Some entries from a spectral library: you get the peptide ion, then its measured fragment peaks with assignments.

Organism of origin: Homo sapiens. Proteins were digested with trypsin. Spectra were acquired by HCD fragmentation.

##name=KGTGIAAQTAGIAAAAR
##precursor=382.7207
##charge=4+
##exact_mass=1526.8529
No.;Mass;Intensity;annotation
1;115.087;113;internal AA-CO
2;129.103;56;
3;143.082;156;internal AA
4;143.118;72;
5;145.097;77;internal TA-CO
6;157.134;68;
7;159.101;36;y3(2+)
8;173.093;68;internal TA
9;175.119;149;y1
10;194.619;108;y4(2+)
11;200.103;79;internal AQ
12;212.104;40;internal QT-H2O
13;215.145;45;
14;229.129;50;y2-NH3
15;230.114;111;internal QT
16;230.138;160;y5(2+)
17;246.156;269;y2
18;264.662;52;b6(2+)
19;300.179;46;b7(2+)
20;301.151;37;internal AQT
21;315.204;43;
22;317.194;861;y3
23;341.146;43;
24;344.194;143;b4
25;388.231;999;y4
26;392.228;49;y9-H2O(2+)
27;405.728;126;b9-H2O(2+)
28;414.733;99;b9(2+)
29;418.737;37;
30;426.236;41;
31;427.248;62;
32;429.285;50;a5
33;439.269;52;b5-H2O
34;441.246;156;b10-H2O(2+)
35;447.250;36;
36;450.251;40;b10(2+)
37;456.257;205;y10-H2O(2+)
38;457.278;434;b5
39;459.268;966;y5
40;469.757;163;b11-H2O(2+)
41;478.762;124;b11(2+)
42;480.253;86;
43;500.247;37;
44;500.320;36;a6
45;510.305;39;b6-H2O
46;512.301;70;
47;525.271;37;
48;526.300;76;b12-H2O(2+)
49;528.315;498;b6
50;542.295;40;
51;561.338;36;
52;561.821;35;b13-H2O(2+)
53;572.352;61;y6
54;599.352;169;b7
55;616.378;58;
56;629.374;318;y7
57;686.365;43;
58;700.411;127;y8
59;727.410;118;b8
60;801.459;116;y9
61;810.448;39;b9-H2O
62;828.455;56;b9
63;938.504;92;b11-H2O
64;956.517;423;b11
Posterior probability: 0.99

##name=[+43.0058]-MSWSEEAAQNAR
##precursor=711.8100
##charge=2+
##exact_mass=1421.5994
No.;Mass;Intensity;annotation
1;101.071;135;Q immonium
2;102.055;90;E immonium
3;110.072;489;
4;120.081;82;
5;124.039;110;
6;126.055;59;
7;129.103;740;
8;130.065;121;
9;130.086;119;
10;131.081;67;
11;132.157;58;
12;136.076;297;
13;141.066;265;
14;147.059;76;a1
15;147.113;278;
16;154.422;61;
17;159.077;122;
18;159.092;459;W immonium
19;175.119;289;y1
20;185.165;80;
21;187.072;248;
22;187.088;65;
23;195.076;59;
24;199.072;60;
25;202.921;56;
26;210.025;550;
27;212.104;96;
28;213.087;70;
29;221.105;68;
30;234.091;784;a2
31;244.074;132;b2-H2O
32;246.125;72;
33;262.086;709;b2
34;385.149;82;
35;430.154;140;b3-H2O
36;448.164;102;b3
37;513.214;70;
38;545.190;60;
39;559.297;110;y5
40;630.332;616;y6
41;759.374;410;y7
42;888.434;412;
43;975.456;999;y9
44;1161.526;456;y10
45;1248.563;129;y11
Posterior probability: 0.99

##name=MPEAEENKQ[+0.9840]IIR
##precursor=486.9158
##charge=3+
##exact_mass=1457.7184
No.;Mass;Intensity;annotation
1;129.103;498;
2;130.087;95;
3;136.076;95;
4;147.114;118;
5;155.083;118;
6;156.078;89;
7;158.093;83;y1-NH3
8;171.151;164;
9;173.094;117;internal EA-CO
10;175.120;791;y1
11;181.098;169;
12;183.078;102;internal EA-H2O
13;199.109;693;internal PE-CO
14;201.088;207;internal EA
15;201.107;81;a2
16;209.093;106;internal PE-H2O
17;215.140;82;
18;226.120;227;
19;227.104;759;internal PE
20;235.120;100;
21;240.136;117;
22;241.083;97;
23;253.131;136;
24;258.146;141;internal KQ[+0.9840]
25;271.178;71;y2-NH3
26;288.205;325;y2
27;298.142;413;internal PEA
28;329.195;69;
29;330.132;79;internal EAE
30;337.152;121;
31;358.147;79;b3
32;385.223;128;
33;386.738;121;y6(2+)
34;401.290;851;y3
35;427.184;174;internal PEAE
36;442.255;88;y7-H2O(2+)
37;443.571;79;
38;448.188;84;
39;483.225;68;
40;500.251;78;
41;506.780;80;y8-H2O(2+)
42;512.320;156;y4-H2O
43;529.348;69;
44;530.334;999;y4
45;551.304;384;y9(2+)
46;556.228;89;internal PEAEE
47;605.318;77;
48;606.820;170;y10-H2O(2+)
49;613.336;96;
50;615.287;160;
51;615.826;135;y10(2+)
52;616.316;102;
53;658.431;298;y5
54;664.349;277;y11(2+)
55;674.343;70;
56;686.333;159;
57;755.447;114;y6-NH3
58;772.474;382;y6
59;884.487;83;y7-NH3
60;901.517;392;y7
61;1030.559;258;y8
62;1084.574;73;y9-NH3
63;1101.599;491;y9
64;1230.634;71;y10
Posterior probability: 0.99